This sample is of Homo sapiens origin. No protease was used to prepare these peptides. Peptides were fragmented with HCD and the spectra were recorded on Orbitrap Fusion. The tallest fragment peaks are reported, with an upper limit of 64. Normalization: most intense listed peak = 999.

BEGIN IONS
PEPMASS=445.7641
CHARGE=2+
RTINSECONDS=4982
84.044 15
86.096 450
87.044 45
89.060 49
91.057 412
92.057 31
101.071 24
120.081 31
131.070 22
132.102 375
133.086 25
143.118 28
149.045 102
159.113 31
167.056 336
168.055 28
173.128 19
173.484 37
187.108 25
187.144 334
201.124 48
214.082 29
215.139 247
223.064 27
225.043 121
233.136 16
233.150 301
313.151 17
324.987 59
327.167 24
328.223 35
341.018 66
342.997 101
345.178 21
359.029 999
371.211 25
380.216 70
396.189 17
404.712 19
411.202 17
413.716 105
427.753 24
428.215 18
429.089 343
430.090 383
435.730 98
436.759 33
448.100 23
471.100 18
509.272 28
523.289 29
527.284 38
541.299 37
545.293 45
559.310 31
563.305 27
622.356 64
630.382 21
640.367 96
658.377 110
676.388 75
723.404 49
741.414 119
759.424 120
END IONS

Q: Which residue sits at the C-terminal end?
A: It is leucine or isoleucine (L/I).

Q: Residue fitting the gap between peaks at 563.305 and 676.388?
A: The spacing of 113.083 matches leucine or isoleucine (L/I), whose residue mass is 113.084.

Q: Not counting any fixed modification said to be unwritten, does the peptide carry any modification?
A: No modifications to list.

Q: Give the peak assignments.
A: 86.096 is Imm-L/I, 132.102 is y1+, 187.144 is a2+, 233.150 is y2+, 215.139 is b2+, 759.424 is b8+, 741.414 is b8-H2O+, 658.377 is b7+, 640.367 is b7-H2O+, 676.388 is y7+, 545.293 is y6-H2O+, 541.299 is b6-H2O+, 328.223 is b3+, 436.759 is p-H2O++, 559.310 is b6+, 563.305 is y6+, 345.178 is internal LSGS, 630.382 is a7+

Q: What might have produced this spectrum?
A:
  TLLSGSVTL [99%]

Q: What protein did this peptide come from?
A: Sphingosine 1-phosphate receptor 2 (S1PR2, O95136), residues 90 to 98.

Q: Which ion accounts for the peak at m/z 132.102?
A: Ion: y1+. m/z: 132.102. Corresponds to the last residue (L), charge 1+.

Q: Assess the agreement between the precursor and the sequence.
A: By calculation the m/z is 445.7633, which means an error of +1.8 ppm.

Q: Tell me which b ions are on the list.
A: b2, b3, b6, b7 and b8.